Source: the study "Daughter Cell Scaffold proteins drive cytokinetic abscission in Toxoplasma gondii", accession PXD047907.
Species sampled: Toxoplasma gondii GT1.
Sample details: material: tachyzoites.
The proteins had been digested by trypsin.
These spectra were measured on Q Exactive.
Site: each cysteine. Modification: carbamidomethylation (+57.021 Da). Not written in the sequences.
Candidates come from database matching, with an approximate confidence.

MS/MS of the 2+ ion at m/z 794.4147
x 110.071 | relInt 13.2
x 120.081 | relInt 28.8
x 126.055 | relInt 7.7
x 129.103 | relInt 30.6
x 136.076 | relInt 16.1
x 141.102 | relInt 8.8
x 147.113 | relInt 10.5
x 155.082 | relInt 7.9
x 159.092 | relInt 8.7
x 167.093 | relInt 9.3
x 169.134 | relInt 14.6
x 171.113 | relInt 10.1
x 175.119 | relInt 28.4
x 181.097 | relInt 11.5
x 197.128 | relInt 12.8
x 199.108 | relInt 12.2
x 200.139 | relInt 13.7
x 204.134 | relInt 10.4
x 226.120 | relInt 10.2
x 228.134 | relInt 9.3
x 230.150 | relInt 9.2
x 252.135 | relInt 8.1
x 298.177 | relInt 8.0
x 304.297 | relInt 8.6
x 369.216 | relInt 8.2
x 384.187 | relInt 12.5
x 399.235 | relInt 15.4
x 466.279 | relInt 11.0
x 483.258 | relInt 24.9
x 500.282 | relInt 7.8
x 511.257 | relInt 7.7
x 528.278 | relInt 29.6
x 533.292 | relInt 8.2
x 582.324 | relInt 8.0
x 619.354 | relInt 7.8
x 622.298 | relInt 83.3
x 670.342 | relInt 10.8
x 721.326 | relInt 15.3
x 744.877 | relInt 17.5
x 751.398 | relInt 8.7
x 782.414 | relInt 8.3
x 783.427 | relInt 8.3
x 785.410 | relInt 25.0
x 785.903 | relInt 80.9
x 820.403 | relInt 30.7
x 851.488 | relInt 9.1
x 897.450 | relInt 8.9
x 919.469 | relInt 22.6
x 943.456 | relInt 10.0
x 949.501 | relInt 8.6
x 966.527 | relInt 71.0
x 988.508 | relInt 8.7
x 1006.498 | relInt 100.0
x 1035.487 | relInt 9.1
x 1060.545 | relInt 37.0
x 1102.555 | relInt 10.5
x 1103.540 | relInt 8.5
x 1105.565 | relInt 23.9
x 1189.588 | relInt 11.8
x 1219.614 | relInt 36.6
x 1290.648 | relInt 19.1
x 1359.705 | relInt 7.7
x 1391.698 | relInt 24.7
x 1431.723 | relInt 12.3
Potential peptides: {"RLEEPLLDLSCSR": 0.99}
Modified residues: only the fixed ones | Chemical formula: C66H114N20O23S | Calculated mass: 1586.8086 Da | Explained intensity: 36% | Cleavages seen: 5 of 12 | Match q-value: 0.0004 | Order taken from the database: L2-E3, P5-D8, L9-S12
Peak labels: 175.119 (y1), 399.235 (b3), 500.282 (a4), 511.257 (b4-NH3), 528.278 (b4), 622.298 (y5), 785.410 (prec-H2O++), 785.903 (prec-NH3++), 949.501 (b8-NH3), 966.527 (b8), 1060.545 (y9), 1189.588 (y10), 1431.723 (y12)